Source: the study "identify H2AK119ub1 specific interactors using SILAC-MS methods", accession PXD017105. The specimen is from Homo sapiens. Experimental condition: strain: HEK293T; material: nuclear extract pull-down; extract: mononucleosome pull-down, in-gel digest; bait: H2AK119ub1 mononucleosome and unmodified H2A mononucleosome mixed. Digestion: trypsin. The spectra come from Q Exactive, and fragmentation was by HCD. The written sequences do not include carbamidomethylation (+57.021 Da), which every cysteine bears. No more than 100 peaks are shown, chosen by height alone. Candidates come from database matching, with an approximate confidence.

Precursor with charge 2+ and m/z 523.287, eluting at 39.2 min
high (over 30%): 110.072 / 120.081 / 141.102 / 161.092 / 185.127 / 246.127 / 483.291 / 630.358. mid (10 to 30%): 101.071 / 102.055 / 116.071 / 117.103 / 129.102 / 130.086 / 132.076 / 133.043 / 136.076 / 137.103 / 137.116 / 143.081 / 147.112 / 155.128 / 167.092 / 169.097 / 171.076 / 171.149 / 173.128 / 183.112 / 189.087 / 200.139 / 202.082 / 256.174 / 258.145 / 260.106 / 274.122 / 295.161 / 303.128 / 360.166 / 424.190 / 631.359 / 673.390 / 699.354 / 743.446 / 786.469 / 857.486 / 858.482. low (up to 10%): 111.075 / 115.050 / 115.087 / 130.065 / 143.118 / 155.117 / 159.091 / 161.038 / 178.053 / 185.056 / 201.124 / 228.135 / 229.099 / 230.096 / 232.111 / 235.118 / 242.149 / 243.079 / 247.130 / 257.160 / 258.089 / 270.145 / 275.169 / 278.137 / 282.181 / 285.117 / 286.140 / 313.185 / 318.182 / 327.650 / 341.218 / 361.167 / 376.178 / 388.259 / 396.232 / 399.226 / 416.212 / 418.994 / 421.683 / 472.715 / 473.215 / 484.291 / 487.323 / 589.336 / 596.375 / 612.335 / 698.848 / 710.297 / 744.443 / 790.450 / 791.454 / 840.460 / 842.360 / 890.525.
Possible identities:
- TSNIFGLQR(+10.01) 99%
Calculated monoisotopic mass: 1044.5592 Da
Cleavages seen: 6 of 8
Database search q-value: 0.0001
Protein: Histone lysine demethylase PHF8 (PHF8, Q9UPP1)
Protein's organism: Homo sapiens
Annotation: 630.358 = y5 | 120.081 = imm(F) | 483.291 = y4 | 185.127 = y1 | 161.092 = a2 | 857.486 = y7 | 743.446 = y6 | 189.087 = b2 | 631.359 = y5 M+1 | 303.128 = b3 | 101.071 = imm(Q) | 171.076 = b2-H2O | 858.482 = y7 M+1 | 242.149 = y4^2+ | 484.291 = y4 M+1 | 313.185 = y2 | 285.117 = b3-H2O | 416.212 = b4 | 840.460 = y7-NH3 | 318.182 = internal-IFG